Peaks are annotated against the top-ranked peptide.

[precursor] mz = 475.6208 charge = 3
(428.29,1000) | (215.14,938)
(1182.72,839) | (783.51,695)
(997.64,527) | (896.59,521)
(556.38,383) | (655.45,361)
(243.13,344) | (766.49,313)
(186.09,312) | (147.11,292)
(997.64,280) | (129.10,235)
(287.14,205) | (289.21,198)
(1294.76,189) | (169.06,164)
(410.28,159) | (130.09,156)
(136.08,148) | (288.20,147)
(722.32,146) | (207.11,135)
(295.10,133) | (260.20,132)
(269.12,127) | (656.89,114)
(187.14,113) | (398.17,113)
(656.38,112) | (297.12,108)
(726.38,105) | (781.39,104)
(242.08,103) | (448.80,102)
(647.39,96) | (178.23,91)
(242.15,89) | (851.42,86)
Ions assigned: 147.11 is y1+ +K; 260.20 is y2+ +L; 428.29 is y4+ +PA; 556.38 is y5+ +K; 655.45 is y6+ +V; 783.51 is y7+ +Q; 896.59 is y8+ +L; 448.80 is y8++; 997.64 is y9+ +T; 1182.72 is y11+ +GQ; 656.38 is y12++ +E; 243.13 is b2+ +LE; 129.10 is y1-H2O+; 130.09 is y1-NH3+; 410.28 is y4-H2O+; 766.49 is y7-NH3+; 215.14 is a2+; 186.09 is int(GQ); 242.15 is int(LQ); 269.12 is int(GQT-H2O); 287.14 is int(GQT)
Ranking: {"LEGQTLQVKPALK": "99%"}
Modifications: none
Monoisotopic mass: 1423.8399 Da
Cleavages seen: 10 of 12
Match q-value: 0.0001
Protein: RNA-binding protein 28 (LOC113500134, A0A7E5W7H9)
Position in protein: 437-449
Protein's organism: Trichoplusia ni
Order taken from the database: G3-Q4, P10-A11

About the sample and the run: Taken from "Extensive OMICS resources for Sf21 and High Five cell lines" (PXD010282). The study covers Spodoptera frugiperda and Trichoplusia ni. Proteins were proteolysed with trypsin. Processing: isotope clusters collapsed and converted to charge 1; other peaks left as measured.